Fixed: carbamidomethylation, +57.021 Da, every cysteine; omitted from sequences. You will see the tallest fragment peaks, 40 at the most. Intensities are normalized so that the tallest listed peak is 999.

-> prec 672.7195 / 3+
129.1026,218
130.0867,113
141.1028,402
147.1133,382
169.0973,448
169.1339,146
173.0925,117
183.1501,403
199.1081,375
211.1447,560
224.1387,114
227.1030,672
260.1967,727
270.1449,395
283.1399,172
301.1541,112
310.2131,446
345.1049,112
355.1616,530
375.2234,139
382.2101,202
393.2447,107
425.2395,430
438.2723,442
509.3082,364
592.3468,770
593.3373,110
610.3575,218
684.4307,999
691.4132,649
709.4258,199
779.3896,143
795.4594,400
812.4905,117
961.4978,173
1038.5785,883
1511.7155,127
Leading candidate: PLVQATVPATPEQPVLDLK (prob. 99%)
PTMs: none; Chemical formula: C92H154N22O28; Theoretical neutral mass: 2015.1303 Da; Share of listed intensity explained: 90%; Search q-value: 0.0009; Order not fixed by the main ion series: P1-L2, P8-T10, P11-E12, P14-L16
Explained peaks:
y6	684.4307
y9	1038.5785
b6-H2O	592.3468
y2	260.1967
int. PE	227.1030
b7-H2O	691.4132
b2	211.1447
int. PEQ	355.1616
int. PA	169.0973
b3	310.2131
b4	438.2723
int. PVLD	425.2395
a2	183.1501
int. PA-CO	141.1028
y7-NH3	795.4594
int. PAT	270.1449
y1	147.1133
int. TP	199.1081
b5	509.3082
y1-H2O	129.1026
b6	610.3575
b7	709.4258
int. QAT-H2O	283.1399
y3	375.2234
int. AT	173.0925
y7	812.4905
y1-NH3	130.0867
int. QAT	301.1541

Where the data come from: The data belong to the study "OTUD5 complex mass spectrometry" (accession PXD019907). The origin of the sample is Homo sapiens. Recorded for this sample: strain: Hep3B; material: nuclear extract; genotype: stable Flag-OTUD5 overexpression; treatment: bait: Flag-OTUD5; medium: DMEM with 10% FBS; extract: anti-Flag M2 immunoprecipitation. Enzymatic digestion was performed using trypsin. Note that the data were acquired on Q Exactive HF with HCD fragmentation.